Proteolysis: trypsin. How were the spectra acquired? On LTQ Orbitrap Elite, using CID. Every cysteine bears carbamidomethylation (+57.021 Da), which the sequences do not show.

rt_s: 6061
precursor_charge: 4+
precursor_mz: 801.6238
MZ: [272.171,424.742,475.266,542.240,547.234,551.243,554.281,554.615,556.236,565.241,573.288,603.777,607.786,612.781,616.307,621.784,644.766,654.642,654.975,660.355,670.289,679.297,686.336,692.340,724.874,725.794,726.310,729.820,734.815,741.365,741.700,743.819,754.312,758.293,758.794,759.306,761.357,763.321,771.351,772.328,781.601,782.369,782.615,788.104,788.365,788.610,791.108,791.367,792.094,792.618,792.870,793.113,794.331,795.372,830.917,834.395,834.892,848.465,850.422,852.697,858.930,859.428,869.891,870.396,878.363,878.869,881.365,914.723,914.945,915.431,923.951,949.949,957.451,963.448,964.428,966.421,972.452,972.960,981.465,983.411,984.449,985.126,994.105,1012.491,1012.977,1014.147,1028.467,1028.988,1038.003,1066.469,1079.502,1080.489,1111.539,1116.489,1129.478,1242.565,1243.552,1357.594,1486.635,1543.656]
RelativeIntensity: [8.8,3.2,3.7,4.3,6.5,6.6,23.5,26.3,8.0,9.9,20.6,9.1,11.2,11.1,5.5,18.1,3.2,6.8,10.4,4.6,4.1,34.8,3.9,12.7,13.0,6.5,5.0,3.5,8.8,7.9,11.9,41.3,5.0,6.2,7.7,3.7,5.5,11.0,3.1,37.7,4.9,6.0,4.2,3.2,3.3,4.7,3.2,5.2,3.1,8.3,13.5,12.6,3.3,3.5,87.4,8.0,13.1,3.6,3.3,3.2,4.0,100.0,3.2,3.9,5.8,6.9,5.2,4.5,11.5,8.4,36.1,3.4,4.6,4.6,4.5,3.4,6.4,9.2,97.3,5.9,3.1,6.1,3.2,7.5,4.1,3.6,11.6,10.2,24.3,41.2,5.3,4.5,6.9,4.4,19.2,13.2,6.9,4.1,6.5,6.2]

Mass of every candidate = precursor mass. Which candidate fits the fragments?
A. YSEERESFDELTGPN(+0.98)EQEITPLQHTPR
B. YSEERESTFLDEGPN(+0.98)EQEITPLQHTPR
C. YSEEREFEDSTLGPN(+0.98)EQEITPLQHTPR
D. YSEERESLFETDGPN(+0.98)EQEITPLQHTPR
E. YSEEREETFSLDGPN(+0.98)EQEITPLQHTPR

Option B, YSEERESTFLDEGPN(+0.98)EQEITPLQHTPR.

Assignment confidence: 0.98
Matched peaks: y2 (272.171) | y7++ (424.742) | y8++ (475.266) | y14+++ (554.281) | y14+++ 13C (554.615) | b9-H2O++ (556.236) | b9++ (565.241) | y15+++ (573.288) | b10-H2O++ (612.781) | y16+++ (616.307) | b10++ (621.784) | y17+++ (654.642) | y17+++ 13C (654.975) | y11++ (660.355) | b11-H2O++ (670.289) | b11++ (679.297) | y18+++ (692.340) | y12++ (724.874) | b12-H2O++ (734.815) | y19+++ (741.365) | y19+++ 13C (741.700) | b12++ (743.819) | b13-H2O++ (763.321) | b13++ (772.328) | b6 (794.331) | y14++ (830.917) | y7 (848.465) | y15-H2O++ (850.422) | y15++ (859.428) | b15++ (878.363) | b15++ 13C (878.869) | b7 (881.365) | y16-H2O++ (914.945) | y16-NH3++ (915.431) | y16++ (923.951) | y17-H2O++ (972.452) | y17-NH3++ (972.960) | y17++ (981.465) | y25+++ (985.126) | y26+++ (1014.147) | y18-H2O++ (1028.988) | y18++ (1038.003) | y19++ (1111.539) | b9 (1129.478) | b10 (1242.565) | b11 (1357.594) | b12 (1486.635) | b13 (1543.656)